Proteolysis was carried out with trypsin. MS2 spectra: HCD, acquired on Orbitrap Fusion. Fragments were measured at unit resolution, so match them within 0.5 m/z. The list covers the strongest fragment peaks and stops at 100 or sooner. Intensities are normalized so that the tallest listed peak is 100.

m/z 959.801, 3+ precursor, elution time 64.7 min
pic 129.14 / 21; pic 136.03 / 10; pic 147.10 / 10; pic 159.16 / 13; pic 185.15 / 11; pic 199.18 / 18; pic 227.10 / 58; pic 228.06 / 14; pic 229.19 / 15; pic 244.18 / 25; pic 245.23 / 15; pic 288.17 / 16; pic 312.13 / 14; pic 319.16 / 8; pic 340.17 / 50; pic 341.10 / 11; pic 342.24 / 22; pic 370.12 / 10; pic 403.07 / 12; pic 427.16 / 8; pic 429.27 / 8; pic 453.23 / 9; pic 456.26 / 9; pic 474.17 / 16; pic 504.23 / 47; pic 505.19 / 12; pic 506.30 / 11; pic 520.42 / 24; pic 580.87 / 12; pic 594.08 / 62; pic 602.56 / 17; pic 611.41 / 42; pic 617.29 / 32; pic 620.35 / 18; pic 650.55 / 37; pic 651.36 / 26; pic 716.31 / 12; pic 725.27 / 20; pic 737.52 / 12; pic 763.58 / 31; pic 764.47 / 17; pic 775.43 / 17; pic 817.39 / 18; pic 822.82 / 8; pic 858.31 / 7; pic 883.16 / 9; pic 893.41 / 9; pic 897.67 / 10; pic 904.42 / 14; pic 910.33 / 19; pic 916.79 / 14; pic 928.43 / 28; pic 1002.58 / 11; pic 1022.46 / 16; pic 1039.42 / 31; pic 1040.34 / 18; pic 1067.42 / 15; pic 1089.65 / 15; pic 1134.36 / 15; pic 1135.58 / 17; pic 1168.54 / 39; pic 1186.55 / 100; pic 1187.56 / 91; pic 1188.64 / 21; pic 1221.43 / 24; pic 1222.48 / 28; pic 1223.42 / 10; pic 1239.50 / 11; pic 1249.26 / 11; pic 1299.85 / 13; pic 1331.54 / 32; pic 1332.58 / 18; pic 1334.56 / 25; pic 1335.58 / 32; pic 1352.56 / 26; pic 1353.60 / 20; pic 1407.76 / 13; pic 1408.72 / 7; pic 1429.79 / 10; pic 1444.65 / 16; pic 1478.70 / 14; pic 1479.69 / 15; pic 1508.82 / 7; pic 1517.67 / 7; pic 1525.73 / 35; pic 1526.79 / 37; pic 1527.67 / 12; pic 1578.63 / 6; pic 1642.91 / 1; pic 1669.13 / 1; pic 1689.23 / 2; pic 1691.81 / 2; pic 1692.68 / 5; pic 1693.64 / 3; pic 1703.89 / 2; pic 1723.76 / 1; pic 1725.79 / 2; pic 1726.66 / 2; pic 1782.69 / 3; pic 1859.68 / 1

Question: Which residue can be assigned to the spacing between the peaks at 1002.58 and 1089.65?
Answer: Gap: 87.07 | Match: serine (S) | Residue mass: 87.03

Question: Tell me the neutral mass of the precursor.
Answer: M = (m/z − 1.00728) × 3 = 2876.381 Da.

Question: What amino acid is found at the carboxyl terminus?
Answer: K, lysine.

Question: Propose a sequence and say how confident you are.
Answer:
  EHQSENGQEISLPELPSGQTVIGQDGK (prob. 99%)

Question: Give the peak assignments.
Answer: y1 147.10 | y3 319.16 | y5 504.23 | y6 617.29 | y7 716.31 | y8 817.39 | y10 1002.58 | y11 1089.65 | y12 1186.55 | y13 2+ 650.55 | y15 1525.73 | y15 2+ 763.58 | y17 1725.79 | y26 3+ 916.79 | b6 725.27 | b8 910.33 | b9 1039.42 | b9 2+ 520.42 | b11 1239.50 | b11 2+ 620.35 | b12 1352.56 | b14 1578.63 | b15 1691.81 | y1-H2O 129.14 | y4-H2O 429.27 | y9-NH3 928.43 | y12-H2O 1168.54 | y15-NH3 1508.82 | b11-H2O 1221.43 | b11-NH3 1222.48 | b12-H2O 1334.56 | b12-NH3 1335.58 | y22 2+ or b10-H2O 1134.36 | y5 isotope 505.19 | b9 isotope 1040.34 | b11-NH3 isotope 1223.42 | b12 isotope 1353.60 | y15 isotope 1526.79

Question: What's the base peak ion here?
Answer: The ion y12 gives the peak at m/z 1186.55; it corresponds to the last 12 residues (PSGQTVIGQDGK), charge 1+.

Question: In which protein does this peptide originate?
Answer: Uncharacterized protein LOC100049128 isoform X1 (siva1.S, A0A8J1LMK9), residues 58 to 84 (shared; other genes: 1).

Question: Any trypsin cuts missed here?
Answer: There are none.

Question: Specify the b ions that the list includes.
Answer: b6, b8, b9, b11, b12, b14 and b15.